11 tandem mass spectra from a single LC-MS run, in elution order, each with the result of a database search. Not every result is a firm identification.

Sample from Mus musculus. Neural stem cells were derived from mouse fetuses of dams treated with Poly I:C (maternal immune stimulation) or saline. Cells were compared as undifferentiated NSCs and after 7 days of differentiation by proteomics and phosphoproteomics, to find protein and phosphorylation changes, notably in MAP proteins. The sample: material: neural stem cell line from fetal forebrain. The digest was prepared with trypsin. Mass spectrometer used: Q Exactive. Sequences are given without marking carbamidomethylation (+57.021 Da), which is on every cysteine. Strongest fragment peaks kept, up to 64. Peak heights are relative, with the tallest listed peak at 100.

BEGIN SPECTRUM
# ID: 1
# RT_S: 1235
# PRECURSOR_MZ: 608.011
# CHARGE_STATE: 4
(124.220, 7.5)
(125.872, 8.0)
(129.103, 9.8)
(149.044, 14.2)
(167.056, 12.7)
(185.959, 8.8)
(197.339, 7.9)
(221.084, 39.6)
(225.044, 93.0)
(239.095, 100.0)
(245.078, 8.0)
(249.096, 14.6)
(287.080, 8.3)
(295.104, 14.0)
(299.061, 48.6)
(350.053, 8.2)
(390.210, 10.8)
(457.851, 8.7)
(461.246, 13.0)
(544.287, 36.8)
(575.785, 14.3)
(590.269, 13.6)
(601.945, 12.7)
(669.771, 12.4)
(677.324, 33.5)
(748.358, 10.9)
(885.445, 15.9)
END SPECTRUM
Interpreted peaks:
ion	m/z
y4	390.210
y5	461.246
y7	677.324
y8	748.358
b13^2	669.771
Best match: GKHPDGEEDGNSDQSQASEATGGR
Posterior probability: 0.60
Runners-up: -

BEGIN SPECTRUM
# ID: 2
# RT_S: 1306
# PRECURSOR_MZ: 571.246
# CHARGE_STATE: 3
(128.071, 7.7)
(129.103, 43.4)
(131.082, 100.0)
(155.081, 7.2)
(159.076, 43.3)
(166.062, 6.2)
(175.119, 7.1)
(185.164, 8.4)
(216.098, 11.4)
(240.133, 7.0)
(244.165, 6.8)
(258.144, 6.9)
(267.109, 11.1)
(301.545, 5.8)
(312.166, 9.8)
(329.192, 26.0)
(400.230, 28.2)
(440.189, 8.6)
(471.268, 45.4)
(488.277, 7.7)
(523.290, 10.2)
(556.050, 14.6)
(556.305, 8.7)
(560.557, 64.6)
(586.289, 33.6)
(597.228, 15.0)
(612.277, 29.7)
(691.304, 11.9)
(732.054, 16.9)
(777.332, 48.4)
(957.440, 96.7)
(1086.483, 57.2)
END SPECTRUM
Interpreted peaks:
ion	m/z
y1	175.119
y3	329.192
y4	400.230
y5	471.268
y6	586.289
y11	957.440
y12	1086.483
y13^2	612.277
y15^2	691.304
y17^2	777.332
b2	159.076
b3	216.098
y3-17	312.166
a2	131.082
int(GP)	155.081
int(HE)	267.109
Best match: SAGDASHEGGGAEDAAGPR
Posterior probability: 0.99
Runners-up: -

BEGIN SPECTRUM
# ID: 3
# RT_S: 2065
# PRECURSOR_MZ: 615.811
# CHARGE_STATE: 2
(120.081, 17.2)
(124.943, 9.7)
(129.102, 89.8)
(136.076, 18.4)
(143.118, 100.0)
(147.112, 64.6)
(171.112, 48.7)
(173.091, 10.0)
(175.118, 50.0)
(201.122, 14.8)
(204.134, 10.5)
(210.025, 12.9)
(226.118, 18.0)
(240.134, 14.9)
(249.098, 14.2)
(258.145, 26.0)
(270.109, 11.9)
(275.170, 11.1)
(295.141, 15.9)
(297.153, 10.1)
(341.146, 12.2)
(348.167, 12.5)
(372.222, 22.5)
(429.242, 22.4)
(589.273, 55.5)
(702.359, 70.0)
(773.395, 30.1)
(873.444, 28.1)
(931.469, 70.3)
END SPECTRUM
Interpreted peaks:
ion	m/z
y1	147.112
y2	275.170
y3	372.222
y4	429.242
y5	589.273
y6	702.359
y7	773.395
y9	931.469
b2	171.112
y1-18	129.102
y2-17	258.145
a2	143.118
int(TA)	173.091
int(PQ)	226.118
Best match: AVEGTALCGPQK
Posterior probability: 0.99
Runners-up: -

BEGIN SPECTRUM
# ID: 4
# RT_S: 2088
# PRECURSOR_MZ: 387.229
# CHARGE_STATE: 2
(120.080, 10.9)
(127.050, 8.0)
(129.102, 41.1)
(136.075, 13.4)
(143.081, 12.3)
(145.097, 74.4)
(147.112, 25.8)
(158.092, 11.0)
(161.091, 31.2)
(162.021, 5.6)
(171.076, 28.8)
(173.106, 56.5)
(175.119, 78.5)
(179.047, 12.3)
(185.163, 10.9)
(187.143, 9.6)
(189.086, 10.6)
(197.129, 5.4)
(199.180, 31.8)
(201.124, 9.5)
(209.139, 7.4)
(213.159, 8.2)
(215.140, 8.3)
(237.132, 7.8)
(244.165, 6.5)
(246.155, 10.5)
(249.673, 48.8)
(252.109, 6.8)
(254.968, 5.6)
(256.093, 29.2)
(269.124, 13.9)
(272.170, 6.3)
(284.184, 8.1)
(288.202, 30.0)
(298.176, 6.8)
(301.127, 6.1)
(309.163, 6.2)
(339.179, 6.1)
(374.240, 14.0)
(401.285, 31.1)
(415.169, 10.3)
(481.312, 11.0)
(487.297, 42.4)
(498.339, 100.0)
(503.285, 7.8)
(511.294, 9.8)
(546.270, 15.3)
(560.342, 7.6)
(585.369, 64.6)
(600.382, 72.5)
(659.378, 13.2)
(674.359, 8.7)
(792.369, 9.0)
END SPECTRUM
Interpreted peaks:
ion	m/z
y1	175.119
y2	288.202
y3	401.285
y4	498.339
y4^2	249.673
y5	585.369
b2	189.086
y1-17	158.092
y4-17	481.312
y5-18^2	284.184
b2-18	171.076
a2	161.091
int(SPL)	298.176
Best match: TSSPLLR
Posterior probability: 0.99
Runners-up: -

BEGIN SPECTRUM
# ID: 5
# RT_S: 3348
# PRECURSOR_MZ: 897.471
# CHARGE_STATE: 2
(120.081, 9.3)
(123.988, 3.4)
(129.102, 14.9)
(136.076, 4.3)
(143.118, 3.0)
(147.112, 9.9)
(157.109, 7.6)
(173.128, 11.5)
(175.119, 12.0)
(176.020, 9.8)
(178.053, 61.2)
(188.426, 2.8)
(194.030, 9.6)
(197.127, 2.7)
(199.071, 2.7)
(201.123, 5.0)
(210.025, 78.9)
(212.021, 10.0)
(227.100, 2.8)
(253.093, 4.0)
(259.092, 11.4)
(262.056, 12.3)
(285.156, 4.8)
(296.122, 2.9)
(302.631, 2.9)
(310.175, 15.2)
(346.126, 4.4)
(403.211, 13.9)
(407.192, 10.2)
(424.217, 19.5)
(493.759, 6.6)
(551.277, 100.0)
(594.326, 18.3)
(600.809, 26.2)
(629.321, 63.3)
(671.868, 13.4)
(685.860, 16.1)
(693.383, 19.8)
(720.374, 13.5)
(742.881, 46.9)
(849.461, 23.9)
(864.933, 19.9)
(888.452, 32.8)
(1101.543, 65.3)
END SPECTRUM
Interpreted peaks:
ion	m/z
y1	147.112
y2	310.175
y3	424.217
y5	594.326
y6	693.383
b7	849.461
b8^2	493.759
b9	1101.543
b9^2	551.277
b10^2	600.809
b11^2	629.321
b12^2	685.860
b13^2	742.881
y1-18	129.102
y3-17	407.192
prec-18^2	888.452
int(HD)	253.093
int(GLN)	285.156
Imm-F	120.081
Imm-Y	136.076
Best match: RPAIFTYHDVGLNYK
Posterior probability: 0.99
Runners-up: -

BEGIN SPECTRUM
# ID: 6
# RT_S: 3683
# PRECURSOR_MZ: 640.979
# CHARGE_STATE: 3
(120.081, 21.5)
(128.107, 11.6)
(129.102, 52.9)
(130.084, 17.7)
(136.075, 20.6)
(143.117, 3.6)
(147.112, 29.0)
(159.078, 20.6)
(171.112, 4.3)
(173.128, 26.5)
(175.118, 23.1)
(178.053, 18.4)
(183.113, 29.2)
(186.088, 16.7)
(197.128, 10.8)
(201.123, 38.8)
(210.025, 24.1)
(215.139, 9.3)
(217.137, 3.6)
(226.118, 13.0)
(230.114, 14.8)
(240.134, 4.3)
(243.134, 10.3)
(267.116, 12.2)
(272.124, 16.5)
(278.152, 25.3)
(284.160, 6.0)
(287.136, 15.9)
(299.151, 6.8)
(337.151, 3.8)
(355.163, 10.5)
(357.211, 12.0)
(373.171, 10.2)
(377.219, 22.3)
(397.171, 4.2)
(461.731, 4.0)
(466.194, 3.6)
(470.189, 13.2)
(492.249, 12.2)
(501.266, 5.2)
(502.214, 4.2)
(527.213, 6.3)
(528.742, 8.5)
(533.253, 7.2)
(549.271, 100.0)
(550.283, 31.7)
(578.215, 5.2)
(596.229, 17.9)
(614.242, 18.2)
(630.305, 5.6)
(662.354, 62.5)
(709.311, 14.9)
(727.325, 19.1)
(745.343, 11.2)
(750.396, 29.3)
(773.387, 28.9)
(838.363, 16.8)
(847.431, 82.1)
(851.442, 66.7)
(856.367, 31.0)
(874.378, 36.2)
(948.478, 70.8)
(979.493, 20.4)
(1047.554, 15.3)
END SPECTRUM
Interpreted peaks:
ion	m/z
y1	147.112
y2	278.152
y3	377.219
y4	492.249
y5	549.271
y6	662.354
y8	847.431
y9	948.478
y10	1047.554
b3	373.171
b7	745.343
b8	874.378
y1-18	129.102
y1-17	130.084
y7-17	773.387
b3-18	355.163
b4-18	470.189
b5-18	527.213
b6-18	614.242
b7-18	727.325
b8-18	856.367
b10-18^2	528.742
int(LG-28)	143.117
int(LG)	171.112
int(SL-28)	173.128
int(SL-18)	183.113
int(GQ)	186.088
int(SL)	201.123
int(LE-28)	215.139
int(LE)	243.134
int(GDV)	272.124
int(TGQ)	287.136
Best match: EDKDGSLEVTGQLGDVMK
Posterior probability: 0.99
Runners-up: -

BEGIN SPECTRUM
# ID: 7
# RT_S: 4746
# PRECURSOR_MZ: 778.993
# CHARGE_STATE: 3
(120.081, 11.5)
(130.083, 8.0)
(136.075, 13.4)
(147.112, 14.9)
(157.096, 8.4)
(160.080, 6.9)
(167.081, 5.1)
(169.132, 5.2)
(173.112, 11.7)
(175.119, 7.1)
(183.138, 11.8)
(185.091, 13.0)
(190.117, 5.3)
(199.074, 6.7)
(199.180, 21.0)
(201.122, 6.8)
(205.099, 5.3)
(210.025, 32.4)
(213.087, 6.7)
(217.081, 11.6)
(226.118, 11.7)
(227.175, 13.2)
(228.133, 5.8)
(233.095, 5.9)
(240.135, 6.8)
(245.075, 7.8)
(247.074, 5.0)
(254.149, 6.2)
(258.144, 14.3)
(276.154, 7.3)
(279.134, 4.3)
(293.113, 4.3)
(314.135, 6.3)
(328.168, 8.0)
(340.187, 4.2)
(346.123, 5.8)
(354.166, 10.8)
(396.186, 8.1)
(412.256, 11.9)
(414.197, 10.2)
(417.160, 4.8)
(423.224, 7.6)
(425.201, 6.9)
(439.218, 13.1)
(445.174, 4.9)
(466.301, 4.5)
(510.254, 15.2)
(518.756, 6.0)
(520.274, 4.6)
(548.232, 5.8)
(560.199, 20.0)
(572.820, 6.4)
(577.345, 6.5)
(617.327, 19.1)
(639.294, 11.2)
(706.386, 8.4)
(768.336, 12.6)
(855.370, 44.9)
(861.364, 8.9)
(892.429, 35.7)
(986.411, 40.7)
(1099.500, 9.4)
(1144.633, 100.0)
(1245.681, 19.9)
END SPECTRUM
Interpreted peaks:
ion	m/z
y1	147.112
y2	276.154
y3	439.218
y4	510.254
y5	639.294
y6	768.336
y7	855.370
y8	986.411
y9	1099.500
b2	233.095
b5	548.232
b8	861.364
y2-18	258.144
b3-18	328.168
a2	205.099
int(PSE)	314.135
int(SEE)	346.123
int(SEEA)	417.160
int(PSEM)	445.174
int(PSEMD)	560.199
Imm-Y	136.075
Best match: MTLSDPSEMDELMSEEAYEK
Posterior probability: 0.99
Runners-up: -

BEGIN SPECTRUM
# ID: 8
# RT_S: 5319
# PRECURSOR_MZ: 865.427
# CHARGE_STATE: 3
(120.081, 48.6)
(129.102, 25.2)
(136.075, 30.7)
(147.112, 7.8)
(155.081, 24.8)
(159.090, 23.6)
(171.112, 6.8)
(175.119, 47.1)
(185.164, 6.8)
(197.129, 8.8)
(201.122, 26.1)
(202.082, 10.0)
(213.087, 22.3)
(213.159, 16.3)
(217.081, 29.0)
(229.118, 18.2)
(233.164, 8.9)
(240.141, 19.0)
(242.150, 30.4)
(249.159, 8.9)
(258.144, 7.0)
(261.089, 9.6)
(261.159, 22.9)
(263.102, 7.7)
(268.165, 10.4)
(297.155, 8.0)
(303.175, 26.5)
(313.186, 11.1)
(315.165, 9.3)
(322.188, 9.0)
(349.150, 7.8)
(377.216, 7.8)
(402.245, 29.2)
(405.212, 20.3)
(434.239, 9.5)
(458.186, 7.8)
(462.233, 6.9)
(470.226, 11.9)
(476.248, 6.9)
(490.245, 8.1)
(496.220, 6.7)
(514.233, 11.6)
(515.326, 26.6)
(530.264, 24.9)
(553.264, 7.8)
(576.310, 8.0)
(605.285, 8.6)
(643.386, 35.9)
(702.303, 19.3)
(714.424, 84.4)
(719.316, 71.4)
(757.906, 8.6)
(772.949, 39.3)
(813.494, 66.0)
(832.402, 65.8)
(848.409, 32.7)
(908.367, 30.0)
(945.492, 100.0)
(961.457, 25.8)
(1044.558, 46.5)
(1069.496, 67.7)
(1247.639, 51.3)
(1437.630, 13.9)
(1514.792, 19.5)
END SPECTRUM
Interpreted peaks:
ion	m/z
y1	147.112
y4	490.245
y5	605.285
y6	719.316
y7	832.402
y8	945.492
y9	1044.558
b2	217.081
b8	908.367
b13	1437.630
y1-18	129.102
y6-17	702.303
y13-18	1514.792
y13-18^2	757.906
int(PGL)	268.165
int(INDD)	458.186
int(PGLFD)	530.264
Imm-F	120.081
Best match: TDMESSKEPGLFDLVIINDDLDK
Posterior probability: 0.90
Runners-up: -

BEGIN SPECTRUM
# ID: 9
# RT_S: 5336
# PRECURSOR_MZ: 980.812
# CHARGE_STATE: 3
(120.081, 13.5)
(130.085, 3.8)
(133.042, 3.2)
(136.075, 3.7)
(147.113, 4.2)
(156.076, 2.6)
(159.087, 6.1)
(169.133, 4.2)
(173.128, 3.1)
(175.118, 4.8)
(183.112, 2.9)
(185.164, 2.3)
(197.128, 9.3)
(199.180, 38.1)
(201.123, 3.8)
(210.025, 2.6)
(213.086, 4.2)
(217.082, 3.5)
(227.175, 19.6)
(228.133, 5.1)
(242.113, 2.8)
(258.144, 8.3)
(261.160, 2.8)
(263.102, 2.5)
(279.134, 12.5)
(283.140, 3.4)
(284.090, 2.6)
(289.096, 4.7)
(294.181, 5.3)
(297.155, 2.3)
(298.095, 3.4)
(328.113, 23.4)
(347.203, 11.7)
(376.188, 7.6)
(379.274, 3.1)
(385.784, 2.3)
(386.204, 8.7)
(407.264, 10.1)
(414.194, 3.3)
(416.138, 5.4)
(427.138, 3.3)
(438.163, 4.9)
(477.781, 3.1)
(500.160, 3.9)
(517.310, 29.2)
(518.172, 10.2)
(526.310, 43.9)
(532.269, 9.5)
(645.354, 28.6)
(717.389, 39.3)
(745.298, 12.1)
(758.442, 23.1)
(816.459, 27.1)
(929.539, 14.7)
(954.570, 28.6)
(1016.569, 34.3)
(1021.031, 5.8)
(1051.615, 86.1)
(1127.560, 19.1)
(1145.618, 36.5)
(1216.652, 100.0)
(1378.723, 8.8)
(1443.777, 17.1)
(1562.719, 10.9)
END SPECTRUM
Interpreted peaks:
ion	m/z
y1	147.113
y4	532.269
y5	645.354
y6	758.442
y8	954.570
y8^2	477.781
y9	1051.615
y9^2	526.310
y12	1378.723
b2	227.175
b9	1127.560
b12	1562.719
y1-17	130.085
y2-17	258.144
y3-18	386.204
y9-18^2	517.310
a2	199.180
int(PV-28)	169.133
int(PV)	197.128
int(PD)	213.086
int(LF)	261.160
int(FD)	263.102
int(CQ)	289.096
int(PPV)	294.181
int(CH)	298.095
int(PDD)	328.113
int(LFD)	376.188
int(PPVI)	407.264
int(CHE)	427.138
Imm-F	120.081
Imm-C(cam)	133.042
Best match: LLFDLVCHEFCQPDDPPVILQEQK
Posterior probability: 0.90
Runners-up: -

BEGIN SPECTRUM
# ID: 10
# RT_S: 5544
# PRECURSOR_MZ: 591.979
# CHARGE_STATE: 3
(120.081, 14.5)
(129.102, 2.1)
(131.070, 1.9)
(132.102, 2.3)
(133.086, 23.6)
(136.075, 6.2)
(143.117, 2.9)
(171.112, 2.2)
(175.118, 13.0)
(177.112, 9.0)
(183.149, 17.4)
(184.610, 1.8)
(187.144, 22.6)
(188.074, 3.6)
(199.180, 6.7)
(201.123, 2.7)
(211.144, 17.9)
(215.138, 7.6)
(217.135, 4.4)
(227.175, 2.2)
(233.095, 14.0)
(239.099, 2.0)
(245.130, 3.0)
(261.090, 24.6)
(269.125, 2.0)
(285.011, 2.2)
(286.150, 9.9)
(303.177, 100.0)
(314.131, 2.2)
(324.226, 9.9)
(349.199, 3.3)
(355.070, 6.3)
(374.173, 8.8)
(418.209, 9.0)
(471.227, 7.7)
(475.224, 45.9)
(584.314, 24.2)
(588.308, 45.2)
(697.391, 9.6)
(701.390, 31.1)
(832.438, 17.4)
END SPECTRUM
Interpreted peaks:
ion	m/z
y1	175.118
y2	303.177
y3	418.209
y4	475.224
y5	588.308
y6	701.390
y7	832.438
b2	261.090
b3	374.173
b4	471.227
b5	584.314
b6	697.391
y2-17	286.150
a2	233.095
int(IG-28)	143.117
int(IG)	171.112
int(LP-28)	183.149
int(II-28)	199.180
int(IS)	201.123
int(LP)	211.144
int(ML-28)	217.135
int(II)	227.175
int(ML)	245.130
int(LPI)	324.226
Best match: MELPIISSAMLIGDQR
Posterior probability: 0.99
Runners-up: -

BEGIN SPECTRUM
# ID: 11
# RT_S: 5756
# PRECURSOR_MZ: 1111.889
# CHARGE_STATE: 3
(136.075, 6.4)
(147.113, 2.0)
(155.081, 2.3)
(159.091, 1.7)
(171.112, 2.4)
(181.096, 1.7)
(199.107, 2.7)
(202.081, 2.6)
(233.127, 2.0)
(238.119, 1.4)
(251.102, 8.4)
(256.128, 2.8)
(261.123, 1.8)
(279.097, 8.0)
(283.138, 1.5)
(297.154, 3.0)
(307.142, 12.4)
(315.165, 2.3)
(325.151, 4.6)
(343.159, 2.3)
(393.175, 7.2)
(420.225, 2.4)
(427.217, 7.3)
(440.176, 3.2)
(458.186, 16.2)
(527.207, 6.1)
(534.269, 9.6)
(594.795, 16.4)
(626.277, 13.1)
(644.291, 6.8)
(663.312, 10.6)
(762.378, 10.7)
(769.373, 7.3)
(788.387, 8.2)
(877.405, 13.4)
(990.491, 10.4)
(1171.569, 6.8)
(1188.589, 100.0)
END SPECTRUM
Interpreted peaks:
ion	m/z
y1	147.113
y2	307.142
y3	420.225
y4	534.269
y5	663.312
y6	762.378
y7	877.405
y8	990.491
y10	1188.589
y10^2	594.795
b2	279.097
y10-17	1171.569
b7-17	788.387
a2	251.102
int(PG)	155.081
int(PT-28)	171.112
int(PT-18)	181.096
int(PT)	199.107
int(NS)	202.081
int(PGT-18)	238.119
int(PGT)	256.128
int(NSL-18)	297.154
int(NSL)	315.165
int(VEN-18)	325.151
int(VEN)	343.159
int(PTLD)	427.217
int(DVEN)	458.186
Imm-Y	136.075
Best match: DYVNSLLVQGGVGSLPGTSDSVPTLDVENICK
Posterior probability: 0.90
Runners-up: -